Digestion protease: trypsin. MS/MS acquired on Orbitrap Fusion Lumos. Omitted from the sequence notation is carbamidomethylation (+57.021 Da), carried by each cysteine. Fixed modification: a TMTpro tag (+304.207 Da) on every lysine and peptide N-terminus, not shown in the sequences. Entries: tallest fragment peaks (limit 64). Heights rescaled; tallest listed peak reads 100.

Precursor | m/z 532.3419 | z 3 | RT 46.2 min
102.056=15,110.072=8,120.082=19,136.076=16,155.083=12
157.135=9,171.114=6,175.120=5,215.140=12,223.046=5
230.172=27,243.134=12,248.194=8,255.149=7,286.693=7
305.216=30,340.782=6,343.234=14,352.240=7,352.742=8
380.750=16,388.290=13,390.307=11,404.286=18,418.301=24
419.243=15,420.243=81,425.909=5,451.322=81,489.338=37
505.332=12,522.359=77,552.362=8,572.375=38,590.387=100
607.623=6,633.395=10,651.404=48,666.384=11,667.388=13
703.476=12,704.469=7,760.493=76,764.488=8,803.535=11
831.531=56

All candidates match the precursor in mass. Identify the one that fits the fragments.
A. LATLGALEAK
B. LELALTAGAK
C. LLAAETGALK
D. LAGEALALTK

Best fit: A

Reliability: high, 99%
Marked peaks: imm. E (102.056), LG internal (171.114), TL internal (215.140), LE internal (243.134), whole tag (305.216), a(1) (390.307), b(1) (418.301), y(1) (451.322), b(2) (489.338), y(2)-NH3 (505.332), y(2) (522.359), b(3)-H2O (572.375), b(3) (590.387), y(3)-H2O (633.395), y(3) (651.404), b(4) (703.476), b(5) (760.493), y(4) (764.488), a(6) (803.535), b(6) (831.531)